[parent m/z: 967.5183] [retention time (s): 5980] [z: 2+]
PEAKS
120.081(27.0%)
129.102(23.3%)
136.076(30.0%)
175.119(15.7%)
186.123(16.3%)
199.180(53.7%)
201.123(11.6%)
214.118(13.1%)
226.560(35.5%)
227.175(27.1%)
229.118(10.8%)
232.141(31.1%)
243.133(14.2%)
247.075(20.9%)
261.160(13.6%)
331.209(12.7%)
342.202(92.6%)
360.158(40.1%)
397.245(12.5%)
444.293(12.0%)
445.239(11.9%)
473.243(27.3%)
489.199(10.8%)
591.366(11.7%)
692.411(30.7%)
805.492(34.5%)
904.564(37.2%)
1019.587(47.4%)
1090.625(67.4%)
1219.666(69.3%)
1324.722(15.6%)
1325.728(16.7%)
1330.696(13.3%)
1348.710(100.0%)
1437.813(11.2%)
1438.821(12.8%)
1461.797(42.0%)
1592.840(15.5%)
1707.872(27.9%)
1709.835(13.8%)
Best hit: LIDMLEEADVITFLVGR [firm]
Modifications: none; Elemental formula: C87H144N20O27S; Calculated mass: 1933.0231 Da; Precursor error: -0.5 ppm; Intensity explained: 81%; Cleavages seen: 15 of 16; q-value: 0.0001; Protein: Stage II sporulation protein E (SpoIIE) (Ferpe_0858, H9UBS9); Residues: 322-338; Organism: Fervidobacterium pennivorans
Peak annotations:
  175.119 y1 +R
  232.141 y2 +G
  331.209 y3 +V
  444.293 y4 +L
  591.366 y5 +F
  692.411 y6 +T
  805.492 y7 +I
  904.564 y8 +V
  1019.587 y9 +D
  1090.625 y10 +A
  1219.666 y11 +E
  1348.710 y12 +E
  1461.797 y13 +L
  1592.840 y14 +M
  1707.872 y15 +D
  227.175 b2 +LI
  342.202 b3 +D
  473.243 b4 +M
  1330.696 y12-H2O
  199.180 a2
  201.123 internal-ID-CO
  229.118 internal-ID
  243.133 internal-LE
  247.075 internal-DM
  261.160 internal-FL
  360.158 internal-IDM
  489.199 internal-DMLE
  120.081 imm F

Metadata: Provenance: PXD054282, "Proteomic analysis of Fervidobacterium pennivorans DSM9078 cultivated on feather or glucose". The sample material stems from Fervidobacterium pennivorans DSM 9078. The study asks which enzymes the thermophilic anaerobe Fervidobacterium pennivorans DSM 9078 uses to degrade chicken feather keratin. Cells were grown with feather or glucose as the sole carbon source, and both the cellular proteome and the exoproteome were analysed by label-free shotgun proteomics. Conditions of this sample: strain: DSM 9078; genome: CP003260. Peptides were generated by digestion with trypsin. Measured on Orbitrap Exploris 480.